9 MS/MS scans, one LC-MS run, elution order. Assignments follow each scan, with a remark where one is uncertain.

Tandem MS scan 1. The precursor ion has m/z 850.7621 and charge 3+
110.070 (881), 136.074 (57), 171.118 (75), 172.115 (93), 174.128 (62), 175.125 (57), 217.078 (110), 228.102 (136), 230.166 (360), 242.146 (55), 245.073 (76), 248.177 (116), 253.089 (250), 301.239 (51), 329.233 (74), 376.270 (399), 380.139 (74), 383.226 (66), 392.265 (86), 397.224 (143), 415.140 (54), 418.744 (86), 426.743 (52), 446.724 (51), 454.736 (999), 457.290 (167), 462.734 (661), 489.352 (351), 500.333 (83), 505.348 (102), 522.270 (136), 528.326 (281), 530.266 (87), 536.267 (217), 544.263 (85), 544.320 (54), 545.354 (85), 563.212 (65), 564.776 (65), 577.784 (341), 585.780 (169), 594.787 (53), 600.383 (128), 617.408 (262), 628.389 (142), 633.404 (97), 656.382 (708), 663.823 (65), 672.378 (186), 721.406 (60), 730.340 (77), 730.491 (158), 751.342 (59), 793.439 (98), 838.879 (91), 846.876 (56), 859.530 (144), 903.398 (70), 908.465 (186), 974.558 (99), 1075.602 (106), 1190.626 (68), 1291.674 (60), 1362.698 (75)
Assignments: no assignments
Interpretation: not identified

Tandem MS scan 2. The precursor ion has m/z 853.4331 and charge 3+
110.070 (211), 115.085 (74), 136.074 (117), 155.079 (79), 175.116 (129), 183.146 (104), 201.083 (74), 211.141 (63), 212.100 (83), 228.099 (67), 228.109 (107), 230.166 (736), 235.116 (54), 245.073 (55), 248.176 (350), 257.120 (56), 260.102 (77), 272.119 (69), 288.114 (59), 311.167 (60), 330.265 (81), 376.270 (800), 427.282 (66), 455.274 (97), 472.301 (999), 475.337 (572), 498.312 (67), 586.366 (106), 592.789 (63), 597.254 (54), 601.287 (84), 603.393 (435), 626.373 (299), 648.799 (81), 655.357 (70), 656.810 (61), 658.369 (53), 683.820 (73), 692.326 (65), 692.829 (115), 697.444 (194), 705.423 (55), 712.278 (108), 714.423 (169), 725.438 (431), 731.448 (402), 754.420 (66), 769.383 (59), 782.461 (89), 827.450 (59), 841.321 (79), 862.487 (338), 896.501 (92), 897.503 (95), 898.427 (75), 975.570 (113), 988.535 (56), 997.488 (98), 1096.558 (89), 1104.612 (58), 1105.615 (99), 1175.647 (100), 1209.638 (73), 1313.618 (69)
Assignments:
472.301: b2
376.270: y1
230.166: whole tag
475.337: y2
603.393: y3
725.438: b5
731.448: y4
862.487: y5
626.373: b4
697.444: a5
714.423: y4-NH3
975.570: y6
586.366: y3-NH3
1175.647: y8
455.274: b2-NH3
897.503: b7 isotope
896.501: b7
782.461: b6
212.100: int. NP
330.265: a1
155.079: int. PG
260.102: int. MQ
201.083: int. EA
683.820: b12-NH3++
272.119: int. EAA
692.326: b12++
656.810: b11++
311.167: int. PGVG
1104.612: y7
257.120: int. QQ
245.073: int. DE
Interpretation: K[+229.1629]NPGVGNGDDEAAELMQQVK[+229.1629], 98%

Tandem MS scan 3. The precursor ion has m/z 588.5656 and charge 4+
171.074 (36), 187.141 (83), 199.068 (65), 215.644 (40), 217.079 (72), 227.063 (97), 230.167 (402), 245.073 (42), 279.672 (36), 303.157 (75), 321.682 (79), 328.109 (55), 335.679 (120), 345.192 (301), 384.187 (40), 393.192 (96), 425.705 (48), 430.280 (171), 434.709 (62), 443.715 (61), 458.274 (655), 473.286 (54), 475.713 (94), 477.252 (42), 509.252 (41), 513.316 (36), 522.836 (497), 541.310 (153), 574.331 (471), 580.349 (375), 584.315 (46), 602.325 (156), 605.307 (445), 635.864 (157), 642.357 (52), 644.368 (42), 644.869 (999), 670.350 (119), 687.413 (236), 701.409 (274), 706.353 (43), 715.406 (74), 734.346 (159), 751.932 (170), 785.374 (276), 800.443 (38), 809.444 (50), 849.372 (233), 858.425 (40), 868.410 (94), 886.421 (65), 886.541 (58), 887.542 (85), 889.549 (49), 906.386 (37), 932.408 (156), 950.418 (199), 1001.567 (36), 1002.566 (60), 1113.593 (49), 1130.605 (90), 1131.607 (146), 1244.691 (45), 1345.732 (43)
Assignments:
644.869: y7++
458.274: b2
522.836: y5++
574.331: y3
605.307: b3
230.167: whole tag
580.349: y6++
345.192: b1
785.374: b5-CH4SO
701.409: y8++
687.413: y4
849.372: b5
950.418: b6
430.280: a2
751.932: y9++
734.346: b4
635.864: y7-H2O++
602.325: int. EDK[+229.1629]
932.408: b6-H2O
541.310: b3-CH4SO
670.350: b4-CH4SO
227.063: int. ED-H2O
715.406: int. IEDK[+229.1629]
217.079: int. DT
199.068: int. DT[-18.0106]
886.421: b6-CH4SO
473.286: int. DK[+229.1629]
809.444: y10++
584.315: int. EDK[+229.1629]-H2O
706.353: a4
245.073: int. ED
800.443: y10-H2O++
171.074: int. DT[-18.0106]-CO
Interpretation: [+229.1629]-DIM[+15.9949]EDTIEDK[+229.1629]LDT[-18.0106]K[+229.1629], 55%; alternatively [+229.1629]-DIM[+15.9949]EDTIEDK[+229.1629]LD[-18.0106]TK[+229.1629], 35%
Positional isomers that this scan does not fully resolve.

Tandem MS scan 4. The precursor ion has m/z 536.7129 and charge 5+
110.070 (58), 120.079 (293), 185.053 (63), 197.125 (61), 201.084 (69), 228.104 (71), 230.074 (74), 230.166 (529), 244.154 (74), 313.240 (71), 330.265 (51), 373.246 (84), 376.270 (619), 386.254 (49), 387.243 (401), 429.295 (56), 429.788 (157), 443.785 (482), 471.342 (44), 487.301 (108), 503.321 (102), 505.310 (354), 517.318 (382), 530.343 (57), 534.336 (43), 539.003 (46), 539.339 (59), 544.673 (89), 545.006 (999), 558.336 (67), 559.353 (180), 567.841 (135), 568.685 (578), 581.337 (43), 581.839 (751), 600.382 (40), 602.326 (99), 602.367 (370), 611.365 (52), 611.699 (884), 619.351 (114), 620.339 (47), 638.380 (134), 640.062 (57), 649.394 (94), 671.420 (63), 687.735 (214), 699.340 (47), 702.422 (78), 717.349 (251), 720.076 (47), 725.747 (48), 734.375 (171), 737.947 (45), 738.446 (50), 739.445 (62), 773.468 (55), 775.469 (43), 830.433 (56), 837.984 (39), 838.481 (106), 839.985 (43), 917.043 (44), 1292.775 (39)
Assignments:
545.006: b8+++
611.699: b10+++
581.839: b6++
376.270: y1
568.685: b9+++
230.166: whole tag
443.785: b4++
387.243: b3++
517.318: b5++
505.310: y2
120.079: immonium F
717.349: y4-NH3
734.375: y4
638.380: b7++
487.301: y2-H2O
602.326: y3-H2O
649.394: b11+++
230.074: int. NN[+0.9840]
244.154: y2-H2O++
201.084: int. AE
558.336: int. K[+229.1629]AE
671.420: int. ELK[+229.1629]A
830.433: y5-NH3
429.295: int. K[+229.1629]A
725.747: b13+++
620.339: y3
471.342: int. LK[+229.1629]
917.043: b10++
600.382: int. ELK[+229.1629]
Interpretation: [+229.1629]-K[+229.1629]GEIFELK[+229.1629]AELNN[+0.9840]EK[+229.1629], 80%; alternatively [+229.1629]-K[+229.1629]GEIFELK[+229.1629]AELN[+0.9840]NEK[+229.1629], 15%
Positional isomers that this scan does not fully resolve.

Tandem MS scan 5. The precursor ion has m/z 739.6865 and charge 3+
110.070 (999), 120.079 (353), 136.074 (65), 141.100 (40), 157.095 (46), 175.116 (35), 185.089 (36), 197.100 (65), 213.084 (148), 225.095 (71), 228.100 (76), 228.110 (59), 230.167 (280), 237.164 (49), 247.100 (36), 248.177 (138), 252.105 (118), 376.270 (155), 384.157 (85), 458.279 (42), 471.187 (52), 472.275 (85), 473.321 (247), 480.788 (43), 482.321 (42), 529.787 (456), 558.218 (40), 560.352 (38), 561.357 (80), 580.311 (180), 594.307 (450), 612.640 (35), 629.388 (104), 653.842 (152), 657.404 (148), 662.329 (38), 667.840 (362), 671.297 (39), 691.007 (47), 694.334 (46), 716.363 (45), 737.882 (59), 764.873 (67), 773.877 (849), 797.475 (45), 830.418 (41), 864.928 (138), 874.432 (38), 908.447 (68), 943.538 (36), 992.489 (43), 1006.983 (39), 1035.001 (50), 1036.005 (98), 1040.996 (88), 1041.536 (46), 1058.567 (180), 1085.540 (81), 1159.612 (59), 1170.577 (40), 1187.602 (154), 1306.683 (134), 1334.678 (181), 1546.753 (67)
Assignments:
110.070: immonium H
773.877: b11++
529.787: b7++
594.307: b8++
667.840: b9++
120.079: immonium F
230.167: whole tag
1334.678: b9
1058.567: b7
1187.602: b8
213.084: int. PD
864.928: b13-H2O++
1306.683: a9
252.105: int. HN
629.388: b3-NH3
384.157: y3
472.275: b6++
225.095: int. SH
908.447: b14-H2O++
1546.753: b11
764.873: b11-H2O++
197.100: int. SH-CO
1159.612: a8
471.187: y4
1041.536: b7-NH3
716.363: b10++
797.475: b5-NH3
482.321: b2-NH3
830.418: b12++
558.218: y5
1170.577: b8-NH3
671.297: y6
185.089: int. PD-CO
943.538: b6
247.100: y2
Interpretation: [+229.1629]-LRFPAEDEFPDLSSHNN, 99%

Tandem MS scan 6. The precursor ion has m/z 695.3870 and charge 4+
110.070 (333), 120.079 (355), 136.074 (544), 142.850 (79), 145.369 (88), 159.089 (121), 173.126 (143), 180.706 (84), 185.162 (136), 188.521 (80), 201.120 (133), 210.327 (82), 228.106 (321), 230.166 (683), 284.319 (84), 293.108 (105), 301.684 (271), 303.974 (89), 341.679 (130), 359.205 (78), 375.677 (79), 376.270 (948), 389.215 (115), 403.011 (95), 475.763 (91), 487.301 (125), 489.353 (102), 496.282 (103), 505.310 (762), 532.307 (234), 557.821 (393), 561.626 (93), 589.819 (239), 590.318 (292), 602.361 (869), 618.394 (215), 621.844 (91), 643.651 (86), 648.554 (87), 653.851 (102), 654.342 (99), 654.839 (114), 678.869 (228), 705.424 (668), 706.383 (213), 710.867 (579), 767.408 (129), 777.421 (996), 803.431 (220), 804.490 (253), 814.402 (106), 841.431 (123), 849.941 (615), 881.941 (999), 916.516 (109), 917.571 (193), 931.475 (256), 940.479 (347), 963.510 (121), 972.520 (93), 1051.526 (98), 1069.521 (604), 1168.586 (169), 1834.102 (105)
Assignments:
881.941: b11++
376.270: y1
505.310: y2
230.166: whole tag
705.424: y4
849.941: y13-NH3++
710.867: b8++
557.821: y8-NH3++
590.318: b6++ isotope
931.475: b12++
804.490: y5
589.819: b6++
532.307: b5++
618.394: y3
917.571: y6
767.408: b9++
487.301: y2-H2O
653.851: b7++
475.763: b4++
359.205: b1
Interpretation: [+229.1629]-EM[+15.9949]SK[+229.1629]LN[+0.9840]QNLNDVLVSLEK[+229.1629], 95%

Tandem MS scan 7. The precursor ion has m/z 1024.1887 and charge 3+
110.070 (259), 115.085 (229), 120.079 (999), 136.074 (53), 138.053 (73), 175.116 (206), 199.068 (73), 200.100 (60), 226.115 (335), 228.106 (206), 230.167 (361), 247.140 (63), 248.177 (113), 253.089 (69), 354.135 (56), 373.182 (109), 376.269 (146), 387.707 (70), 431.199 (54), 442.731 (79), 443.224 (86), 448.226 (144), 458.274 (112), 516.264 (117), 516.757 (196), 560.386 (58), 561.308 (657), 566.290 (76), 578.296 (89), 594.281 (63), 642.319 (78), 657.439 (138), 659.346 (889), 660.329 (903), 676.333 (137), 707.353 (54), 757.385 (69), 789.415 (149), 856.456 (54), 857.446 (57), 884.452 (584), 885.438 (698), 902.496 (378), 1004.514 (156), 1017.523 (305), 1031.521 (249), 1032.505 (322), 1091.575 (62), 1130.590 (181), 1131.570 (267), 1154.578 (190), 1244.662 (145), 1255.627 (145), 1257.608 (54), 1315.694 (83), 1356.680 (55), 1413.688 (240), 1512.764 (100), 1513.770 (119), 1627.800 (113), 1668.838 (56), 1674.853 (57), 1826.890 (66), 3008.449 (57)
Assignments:
120.079: immonium F
660.329: b4
885.438: b6
561.308: y4
902.496: y7
230.167: whole tag
226.115: int. PQ
1032.505: b7
1017.523: y8
1131.570: b8
110.070: immonium H
1413.688: y12
175.116: y1
1154.578: y9
1004.514: a7
789.415: y6
1244.662: b9
1255.627: y10
448.226: y3
676.333: y5
1513.770: y13 isotope
458.274: b2
373.182: int. PQF
1512.764: y13
1315.694: b10
642.319: b4-H2O
757.385: b5
253.089: int. HD
247.140: int. FV
200.100: int. AQ
857.446: a6
354.135: int. THD
1356.680: y11
707.353: y12++
431.199: y3-NH3
Interpretation: [+229.1629]-LN[+0.9840]SDPQFVLAQNVGTTHDLLDIC[+57.0215]LR at M+1, 75%; alternatively [+229.1629]-LN[+0.9840]SDPQFVLAQN[+0.9840]VGTTHDLLDIC[+57.0215]LR, 10%
Deamidation and a 13C precursor both add about 1 Da.

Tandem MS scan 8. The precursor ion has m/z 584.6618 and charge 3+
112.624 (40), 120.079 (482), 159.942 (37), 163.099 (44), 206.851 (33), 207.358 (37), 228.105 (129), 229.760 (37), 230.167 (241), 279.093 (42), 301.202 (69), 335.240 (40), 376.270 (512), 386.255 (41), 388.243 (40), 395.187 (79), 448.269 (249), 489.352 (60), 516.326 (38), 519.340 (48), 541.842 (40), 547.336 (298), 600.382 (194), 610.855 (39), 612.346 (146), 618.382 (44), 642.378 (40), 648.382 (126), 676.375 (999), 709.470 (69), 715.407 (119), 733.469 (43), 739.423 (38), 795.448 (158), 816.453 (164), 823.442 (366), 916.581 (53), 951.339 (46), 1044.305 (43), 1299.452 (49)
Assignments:
676.375: b4
376.270: y1
120.079: immonium F
823.442: b5
547.336: b3
448.269: b2
230.167: whole tag
600.382: y3-H2O
816.453: y5
795.448: a5
648.382: a4
715.407: y4
301.202: b1
489.352: y2
519.340: a3
Interpretation: [+229.1629]-AFVEFLTD[-18.0106]EIK[+229.1629], 60%; alternatively [+229.1629]-AFVEFLTDE[-18.0106]IK[+229.1629], 20%; alternatively [+229.1629]-AFVEFLT[-18.0106]DEIK[+229.1629], 10%
Positional isomers that this scan does not fully resolve.

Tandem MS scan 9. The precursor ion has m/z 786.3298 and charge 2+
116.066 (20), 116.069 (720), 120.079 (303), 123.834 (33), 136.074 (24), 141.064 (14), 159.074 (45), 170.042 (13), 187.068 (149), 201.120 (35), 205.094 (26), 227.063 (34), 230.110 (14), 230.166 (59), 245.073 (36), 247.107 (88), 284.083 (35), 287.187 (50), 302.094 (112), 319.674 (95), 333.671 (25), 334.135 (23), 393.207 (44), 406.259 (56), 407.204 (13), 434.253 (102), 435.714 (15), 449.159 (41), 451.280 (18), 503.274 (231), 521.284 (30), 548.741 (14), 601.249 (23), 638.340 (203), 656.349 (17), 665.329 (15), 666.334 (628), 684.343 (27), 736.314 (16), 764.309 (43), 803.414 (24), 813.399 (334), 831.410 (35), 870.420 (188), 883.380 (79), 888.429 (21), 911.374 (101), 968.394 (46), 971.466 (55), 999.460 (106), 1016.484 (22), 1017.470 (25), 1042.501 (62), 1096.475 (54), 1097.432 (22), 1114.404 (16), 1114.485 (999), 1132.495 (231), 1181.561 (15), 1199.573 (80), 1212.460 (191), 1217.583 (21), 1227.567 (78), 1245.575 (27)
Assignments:
1114.485: b8-H3PO4
116.069: y1
666.334: b4-H3PO4
813.399: b5-H3PO4
120.079: immonium F
503.274: b3-H3PO4
1212.460: b8
870.420: b6-H3PO4
187.068: int. GE
302.094: int. GED
999.460: b7-H3PO4
434.253: b2
911.374: b5
247.107: y2
883.380: a5
1227.567: b9-H3PO4
230.166: whole tag
406.259: a2
287.187: b1
968.394: b6
159.074: int. GE-CO
764.309: b4
449.159: int. FGED
245.073: int. ED
284.083: int. GED-H2O
227.063: int. ED-H2O
205.094: int. FG
136.074: immonium Y
601.249: b3
334.135: int. FGE
1097.432: b7
736.314: a4
Interpretation: [+229.1629]-GFS[+79.9663]YFGEDLMP, 99%

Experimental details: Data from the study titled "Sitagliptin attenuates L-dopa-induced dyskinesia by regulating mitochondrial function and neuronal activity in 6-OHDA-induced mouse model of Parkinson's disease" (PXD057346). The sample was prepared from Mus musculus. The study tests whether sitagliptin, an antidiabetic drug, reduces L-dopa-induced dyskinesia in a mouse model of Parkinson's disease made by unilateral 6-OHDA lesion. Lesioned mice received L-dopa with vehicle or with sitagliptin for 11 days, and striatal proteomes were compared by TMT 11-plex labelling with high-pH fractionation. Experimental condition: run type: fraction series; material: striatum; mixed conditions: vehicle + L-dopa and sitagliptin + L-dopa; fraction: fraction 07. The proteins were cleaved with trypsin. Measured on Orbitrap Exploris 240 (HCD).